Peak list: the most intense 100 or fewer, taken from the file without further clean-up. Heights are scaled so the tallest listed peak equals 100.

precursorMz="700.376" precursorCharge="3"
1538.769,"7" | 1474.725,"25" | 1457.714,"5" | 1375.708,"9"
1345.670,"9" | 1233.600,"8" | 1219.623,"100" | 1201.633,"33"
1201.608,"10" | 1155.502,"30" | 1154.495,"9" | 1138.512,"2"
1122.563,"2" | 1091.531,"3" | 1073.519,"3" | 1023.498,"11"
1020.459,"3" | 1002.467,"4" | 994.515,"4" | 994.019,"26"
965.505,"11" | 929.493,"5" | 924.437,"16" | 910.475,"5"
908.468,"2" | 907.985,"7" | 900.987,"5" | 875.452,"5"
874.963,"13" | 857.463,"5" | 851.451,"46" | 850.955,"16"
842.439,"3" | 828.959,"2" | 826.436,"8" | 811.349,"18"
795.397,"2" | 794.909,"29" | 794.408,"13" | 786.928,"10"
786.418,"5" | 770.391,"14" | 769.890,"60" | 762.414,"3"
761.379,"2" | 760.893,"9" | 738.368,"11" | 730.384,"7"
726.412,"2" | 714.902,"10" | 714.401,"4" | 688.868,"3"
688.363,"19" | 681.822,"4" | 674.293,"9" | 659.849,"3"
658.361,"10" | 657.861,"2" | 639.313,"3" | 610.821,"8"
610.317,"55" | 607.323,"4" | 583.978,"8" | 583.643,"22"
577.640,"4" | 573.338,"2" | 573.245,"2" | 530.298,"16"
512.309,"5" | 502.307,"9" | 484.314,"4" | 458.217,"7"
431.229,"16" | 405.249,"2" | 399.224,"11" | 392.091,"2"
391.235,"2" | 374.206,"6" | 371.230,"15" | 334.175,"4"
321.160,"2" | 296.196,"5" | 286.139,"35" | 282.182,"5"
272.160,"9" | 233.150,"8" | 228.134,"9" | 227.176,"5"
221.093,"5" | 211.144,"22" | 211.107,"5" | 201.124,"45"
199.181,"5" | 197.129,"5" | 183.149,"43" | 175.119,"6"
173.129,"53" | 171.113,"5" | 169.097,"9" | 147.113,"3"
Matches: {"LGDILILQGRPC[+305.0682]QVIR": 0.35}
Precursor neutral mass: 2098.106 Da
Assignments: 171.113 b2; 175.119 y1; 286.139 b3; 371.230 a4; 399.224 b4; 484.314 a5; 512.309 b5; 794.408 y11++; 842.439 y12-NH3++; 850.955 y12++; 1020.459 y6; 1474.725 y10

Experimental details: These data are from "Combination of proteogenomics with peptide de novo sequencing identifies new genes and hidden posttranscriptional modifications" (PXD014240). Organism: Sordaria macrospora. The sample: strain: R19027 (wild type); genotype: wild type; genome: PRJNA391581; material: mycelium; time: 7 days; medium: BMM liquid medium; method: trypsin digestion, pH 8. Cleaved with trypsin.